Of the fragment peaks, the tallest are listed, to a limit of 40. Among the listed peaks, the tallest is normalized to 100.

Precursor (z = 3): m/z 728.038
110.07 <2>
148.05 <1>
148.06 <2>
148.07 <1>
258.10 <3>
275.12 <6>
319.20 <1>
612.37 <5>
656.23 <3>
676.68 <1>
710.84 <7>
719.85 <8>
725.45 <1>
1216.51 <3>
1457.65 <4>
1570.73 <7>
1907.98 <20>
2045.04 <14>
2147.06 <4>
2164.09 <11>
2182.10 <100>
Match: HHSDGSVSQSGHLQLPPVTAK [probable]
Mods: none | Monoisotopic mass: 2181.0927 Da | Share of listed intensity explained: 80% | From protein: Tapasin (Tapbp, Q9R233) | Residues: 357-377 | Protein's organism: Mus musculus | Measured neutral mass: 2181.092 Da | Order taken from the database: S3-H12, L13-Q14, P16-V18, T19-K21
Fragment ions:
| m/z | ion |
|---|---|
| 110.07 | Imm-H |
| 275.12 | b2 |
| 319.20 | y3 |
| 612.37 | y6 |
| 725.45 | y7 |
| 1216.51 | b12 |
| 1457.65 | b14 |
| 1570.73 | b15 |
| 1907.98 | y19 |
| 2045.04 | y20 |
| 2182.10 | parent |

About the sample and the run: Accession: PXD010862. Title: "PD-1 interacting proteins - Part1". The sample under study is from Mus musculus. Sample details: material: CD4+ effector T cells; extract: Strep-Tactin affinity purification of PD-1 complexes. The peptides come from proteins digested with trypsin. These spectra were measured on Orbitrap Fusion Lumos. Peaks come from MaxQuant's processed lists, in which most multiply charged fragments are given as 1+.